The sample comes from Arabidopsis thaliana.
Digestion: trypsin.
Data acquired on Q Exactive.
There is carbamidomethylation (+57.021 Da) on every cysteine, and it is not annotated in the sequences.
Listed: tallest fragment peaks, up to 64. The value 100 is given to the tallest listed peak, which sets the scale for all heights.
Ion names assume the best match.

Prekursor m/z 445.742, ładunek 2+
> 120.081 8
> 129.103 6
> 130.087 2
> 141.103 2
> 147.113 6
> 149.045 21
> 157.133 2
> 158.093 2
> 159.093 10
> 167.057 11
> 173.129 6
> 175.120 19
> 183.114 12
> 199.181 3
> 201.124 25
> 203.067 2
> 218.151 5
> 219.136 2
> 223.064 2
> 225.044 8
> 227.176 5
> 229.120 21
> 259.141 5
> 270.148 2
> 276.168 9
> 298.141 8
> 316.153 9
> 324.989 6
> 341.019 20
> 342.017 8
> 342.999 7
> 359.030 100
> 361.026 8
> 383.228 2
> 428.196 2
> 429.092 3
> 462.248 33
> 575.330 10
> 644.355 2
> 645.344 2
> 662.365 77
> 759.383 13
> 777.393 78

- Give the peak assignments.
  175.120 y1 +R
276.168 y2 +T
462.248 y3 +W
575.330 y4 +L
662.365 y5 +S
777.393 y6 +D
229.120 b2 +ID
316.153 b3 +S
158.093 y1-NH3
259.141 y2-NH3
644.355 y5-H2O
645.344 y5-NH3
759.383 y6-H2O
298.141 b3-H2O
201.124 a2
203.067 DS internal
159.093 imm(W)

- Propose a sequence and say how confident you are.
  IDSLWTR [99%]

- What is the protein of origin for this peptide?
  Fasciclin-like arabinogalactan protein 7 (FLA7, Q9SJ81), residues 158 to 164 (other genes whose proteins hold it: 1).

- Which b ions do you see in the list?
  b2 and b3.